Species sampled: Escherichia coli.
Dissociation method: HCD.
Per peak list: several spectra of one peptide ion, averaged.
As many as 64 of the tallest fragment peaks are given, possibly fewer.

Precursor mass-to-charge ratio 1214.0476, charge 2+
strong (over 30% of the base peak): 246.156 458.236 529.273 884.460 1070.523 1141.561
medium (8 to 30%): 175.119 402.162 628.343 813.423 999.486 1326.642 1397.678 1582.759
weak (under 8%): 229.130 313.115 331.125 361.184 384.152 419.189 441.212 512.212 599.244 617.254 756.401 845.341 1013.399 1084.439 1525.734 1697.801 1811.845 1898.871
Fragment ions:
175.12: y1
246.16: y2
361.18: y3
458.24: y4
529.27: y5
628.34: y6
756.40: y7
813.42: y8
884.46: y9
999.49: y10
1070.52: y11
1141.56: y12
1326.64: y14
1397.68: y15
1525.73: y16
1582.76: y17
331.13: b4
402.16: b5
617.25: b7
845.34: b9
229.13: y2-NH3
441.21: y4-NH3
313.12: b4-H2O
384.15: b5-H2O
512.21: b6-H2O
599.24: b7-H2O
1013.40: b11-NH3
1084.44: b12-NH3
Assignment: ADSGAQSNNGQANAAADAGQVAPDAR, very high, 99%
Monoisotopic mass: 2426.0807 Da; Matched intensity: 96%; Cleavages seen: 19 of 25